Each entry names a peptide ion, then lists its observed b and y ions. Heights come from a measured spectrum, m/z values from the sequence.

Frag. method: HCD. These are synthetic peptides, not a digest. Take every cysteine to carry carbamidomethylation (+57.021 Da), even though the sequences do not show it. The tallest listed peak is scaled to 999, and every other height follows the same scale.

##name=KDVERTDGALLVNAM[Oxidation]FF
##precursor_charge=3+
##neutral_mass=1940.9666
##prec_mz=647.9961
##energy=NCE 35
{166.086, 920} "y1";
{244.129, 104} "b2";
{313.155, 568} "y2";
{343.198, 28} "b3";
{422.712, 33} "b7(2+)";
{451.222, 22} "b8(2+)";
{460.190, 37} "y3";
{486.741, 145} "b9(2+)";
{543.283, 635} "b10(2+)";
{599.825, 999} "b11(2+)";
{649.359, 612} "b12(2+)";
{706.381, 540} "b13(2+)";
{741.899, 359} "b14(2+)";
{815.417, 74} "b15(2+)";
{844.416, 57} "b7";
{901.437, 18} "b8";
{972.474, 67} "b9";
{1085.559, 128} "b10";
{1198.643, 96} "b11";
{1297.711, 40} "b12"

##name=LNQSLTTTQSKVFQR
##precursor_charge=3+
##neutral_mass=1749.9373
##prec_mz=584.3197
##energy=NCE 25
{175.119, 25} "y1";
{228.134, 352} "b2";
{303.178, 11} "y2";
{339.208, 7} "y5(2+)";
{356.193, 122} "b3";
{382.724, 14} "y6(2+)";
{443.225, 40} "b4";
{446.754, 27} "y7(2+)";
{450.246, 56} "y3";
{497.277, 123} "y8(2+)";
{547.801, 200} "y9(2+)";
{549.314, 59} "y4";
{556.309, 21} "b5";
{598.325, 683} "y10(2+)";
{654.867, 537} "y11(2+)";
{677.409, 14} "y5";
{698.383, 999} "y12(2+)";
{758.404, 8} "b7";
{762.412, 957} "y13(2+)";
{764.441, 37} "y6";
{819.434, 315} "y14(2+)";
{892.500, 21} "y7";
{993.548, 17} "y8";
{1094.595, 15} "y9";
{1195.643, 12} "y10"

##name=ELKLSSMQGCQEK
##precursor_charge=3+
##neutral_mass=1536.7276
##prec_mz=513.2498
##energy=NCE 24
{147.113, 130} "y1";
{243.134, 51} "b2";
{276.155, 48} "y2";
{282.626, 43} "y4(2+)";
{311.137, 63} "y5(2+)";
{375.166, 118} "y6(2+)";
{395.212, 33} "b7(2+)";
{440.686, 43} "y7(2+)";
{564.245, 73} "y4";
{621.266, 999} "y5";
{648.308, 115} "y11(2+)";
{658.377, 119} "b6";
{749.325, 439} "y6";
{789.417, 42} "b7"

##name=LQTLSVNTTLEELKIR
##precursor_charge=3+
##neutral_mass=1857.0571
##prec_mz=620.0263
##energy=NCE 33
{175.119, 489} "y1";
{242.150, 999} "b2";
{288.203, 148} "y2";
{343.198, 213} "b3";
{416.298, 245} "y3";
{501.303, 140} "y8(2+)";
{529.382, 180} "y4";
{608.848, 305} "y10(2+)";
{701.899, 736} "y12(2+)";
{758.441, 296} "y13(2+)";
{787.467, 545} "y6";
{808.965, 526} "y14(2+)";
{900.551, 554} "y7";
{1001.599, 525} "y8";
{1216.690, 353} "y10"